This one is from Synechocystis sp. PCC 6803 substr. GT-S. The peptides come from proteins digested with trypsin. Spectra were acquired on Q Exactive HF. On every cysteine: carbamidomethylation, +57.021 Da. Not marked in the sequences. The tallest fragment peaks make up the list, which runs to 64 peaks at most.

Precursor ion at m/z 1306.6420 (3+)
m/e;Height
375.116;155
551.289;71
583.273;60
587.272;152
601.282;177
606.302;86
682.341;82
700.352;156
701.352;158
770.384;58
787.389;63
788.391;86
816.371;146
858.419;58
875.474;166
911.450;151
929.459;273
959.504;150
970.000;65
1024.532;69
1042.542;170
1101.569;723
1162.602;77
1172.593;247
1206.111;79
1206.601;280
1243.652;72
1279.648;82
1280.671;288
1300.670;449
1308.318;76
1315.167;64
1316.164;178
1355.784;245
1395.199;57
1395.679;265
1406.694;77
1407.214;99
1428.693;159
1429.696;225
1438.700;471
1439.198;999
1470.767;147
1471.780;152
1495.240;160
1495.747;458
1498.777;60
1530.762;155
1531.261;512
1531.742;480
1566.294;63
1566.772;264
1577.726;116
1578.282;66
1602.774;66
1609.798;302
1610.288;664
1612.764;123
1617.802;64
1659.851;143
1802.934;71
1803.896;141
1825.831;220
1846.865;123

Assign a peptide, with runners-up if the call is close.
LISDGDVSAAISCAFSGTNIHALM(ox)GIGAAPEGVISAAAMR
Estimated probability: 0.99

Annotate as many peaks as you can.
- int. SDGD, 375.116
- y(11)++, 551.289
- b(6)-H2O, 583.273
- b(6), 601.282
- y(6), 606.302
- b(7)-H2O, 682.341
- b(7), 700.352
- b(8), 787.389
- b(9), 858.419
- y(9), 875.474
- b(10)-H2O, 911.450
- b(10), 929.459
- y(20)++, 970.000
- b(11)-H2O, 1024.532
- b(11), 1042.542
- y(11), 1101.569
- y(24)++, 1162.602
- y(12), 1172.593
- y(25)++, 1206.111
- y(13), 1243.652
- y(26)++, 1279.648
- y(14), 1300.670
- y(27)++, 1315.167
- y(28)++, 1395.199
- y(29)-CH4SO++, 1406.694
- y(29)-H2O++, 1429.696
- y(29)++, 1438.700
- y(29)++ iso1, 1439.198
- y(16), 1470.767
- y(16) iso1, 1471.780
- y(30)++, 1495.240
- y(30)++ iso1, 1495.747
- y(31)++, 1530.762
- y(31)++ iso1, 1531.261
- y(32)++, 1566.294
- y(33)++, 1609.798
- y(33)++ iso1, 1610.288
- y(17), 1617.802

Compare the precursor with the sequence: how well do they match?
The calculated m/z comes out at 1306.6447, for an error of -2.0 ppm.